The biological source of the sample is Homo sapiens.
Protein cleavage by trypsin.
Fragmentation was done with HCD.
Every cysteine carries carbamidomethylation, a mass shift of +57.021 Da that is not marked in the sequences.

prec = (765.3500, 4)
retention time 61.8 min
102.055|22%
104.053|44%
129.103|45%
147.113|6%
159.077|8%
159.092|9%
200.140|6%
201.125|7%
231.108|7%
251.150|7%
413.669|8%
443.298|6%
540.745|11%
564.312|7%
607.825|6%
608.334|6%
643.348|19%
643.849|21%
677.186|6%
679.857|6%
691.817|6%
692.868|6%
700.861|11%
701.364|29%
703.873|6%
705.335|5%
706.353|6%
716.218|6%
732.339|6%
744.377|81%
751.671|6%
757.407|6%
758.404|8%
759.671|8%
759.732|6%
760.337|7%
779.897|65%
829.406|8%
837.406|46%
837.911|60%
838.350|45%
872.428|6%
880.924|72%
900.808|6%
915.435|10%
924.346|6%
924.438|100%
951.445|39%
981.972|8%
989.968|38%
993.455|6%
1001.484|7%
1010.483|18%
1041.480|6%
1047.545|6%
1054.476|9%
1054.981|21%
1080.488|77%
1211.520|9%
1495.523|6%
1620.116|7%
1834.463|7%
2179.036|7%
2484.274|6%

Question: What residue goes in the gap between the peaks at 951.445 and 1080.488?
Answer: Between the peaks lies a gap of 129.043, matching glutamate (E), for which the residue mass is 129.043.

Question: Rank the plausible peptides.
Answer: IHDLEDDLEMSSDASDASGEEGGRVPKAK 90%

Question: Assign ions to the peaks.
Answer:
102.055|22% Imm-E
104.053|44% Imm-M
129.103|45% y1-H2O
147.113|6% y1
159.077|8% int. AS
159.092|9% unassigned
200.140|6% y2-H2O
201.125|7% y2-NH3
231.108|7% unassigned
251.150|7% b2
413.669|8% unassigned
443.298|6% y4
540.745|11% b9²⁺
564.312|7% y11²⁺
607.825|6% y12²⁺
608.334|6% unassigned
643.348|19% y13²⁺
643.849|21% y13²⁺ iso1
677.186|6% unassigned
679.857|6% unassigned
691.817|6% unassigned
692.868|6% unassigned
700.861|11% y14²⁺
701.364|29% unassigned
703.873|6% unassigned
705.335|5% unassigned
706.353|6% unassigned
716.218|6% unassigned
732.339|6% unassigned
744.377|81% y15²⁺
751.671|6% unassigned
757.407|6% unassigned
758.404|8% unassigned
759.671|8% unassigned
759.732|6% unassigned
760.337|7% unassigned
779.897|65% y16²⁺
829.406|8% unassigned
837.406|46% y17²⁺
837.911|60% y17²⁺ iso1
838.350|45% b7
872.428|6% unassigned
880.924|72% y18²⁺
900.808|6% unassigned
915.435|10% y19-H2O²⁺
924.346|6% unassigned
924.438|100% y19²⁺
951.445|39% b8
981.972|8% unassigned
989.968|38% y20²⁺
993.455|6% unassigned
1001.484|7% unassigned
1010.483|18% unassigned
1041.480|6% unassigned
1047.545|6% unassigned
1054.476|9% y21²⁺
1054.981|21% y21²⁺ iso1
1080.488|77% b9
1211.520|9% b10
1495.523|6% unassigned
1620.116|7% unassigned
1834.463|7% unassigned
2179.036|7% unassigned
2484.274|6% unassigned

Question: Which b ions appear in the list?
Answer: b2, b7, b8, b9 and b10.

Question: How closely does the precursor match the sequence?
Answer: From the calculated m/z, 765.3531, an error of -4.1 ppm follows.